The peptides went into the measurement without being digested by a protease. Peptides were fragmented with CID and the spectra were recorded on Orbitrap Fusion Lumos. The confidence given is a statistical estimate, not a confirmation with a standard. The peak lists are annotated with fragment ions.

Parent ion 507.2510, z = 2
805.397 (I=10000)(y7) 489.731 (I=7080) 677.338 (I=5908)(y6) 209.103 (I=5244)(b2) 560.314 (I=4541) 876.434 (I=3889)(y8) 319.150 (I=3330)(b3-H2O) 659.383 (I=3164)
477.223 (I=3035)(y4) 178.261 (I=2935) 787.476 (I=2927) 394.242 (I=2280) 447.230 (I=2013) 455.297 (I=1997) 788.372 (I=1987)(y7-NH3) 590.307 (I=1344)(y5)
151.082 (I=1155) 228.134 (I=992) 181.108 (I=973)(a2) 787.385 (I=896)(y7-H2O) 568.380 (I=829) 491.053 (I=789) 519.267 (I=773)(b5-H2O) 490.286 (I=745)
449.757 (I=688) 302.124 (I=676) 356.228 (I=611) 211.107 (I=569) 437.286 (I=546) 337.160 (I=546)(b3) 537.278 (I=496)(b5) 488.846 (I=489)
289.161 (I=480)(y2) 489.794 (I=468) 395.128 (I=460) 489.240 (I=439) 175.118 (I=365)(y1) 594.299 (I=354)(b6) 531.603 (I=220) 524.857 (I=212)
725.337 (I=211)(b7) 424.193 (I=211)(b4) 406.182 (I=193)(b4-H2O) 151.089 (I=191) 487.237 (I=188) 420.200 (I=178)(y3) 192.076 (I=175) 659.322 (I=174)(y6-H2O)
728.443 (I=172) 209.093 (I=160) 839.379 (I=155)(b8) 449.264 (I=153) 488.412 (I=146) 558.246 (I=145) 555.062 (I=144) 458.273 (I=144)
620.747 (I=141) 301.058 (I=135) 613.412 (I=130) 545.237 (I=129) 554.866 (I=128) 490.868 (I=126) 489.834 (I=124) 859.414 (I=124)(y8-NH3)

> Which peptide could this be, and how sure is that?
- HAQSIGMNR - 0.99
Probable co-eluting peptide: VQKVIGTNR (2+), giving b2 228.134, b3 356.228, y4 447.230, b4 455.297, y5 560.314, b5 568.380, y6 659.383, y7 787.476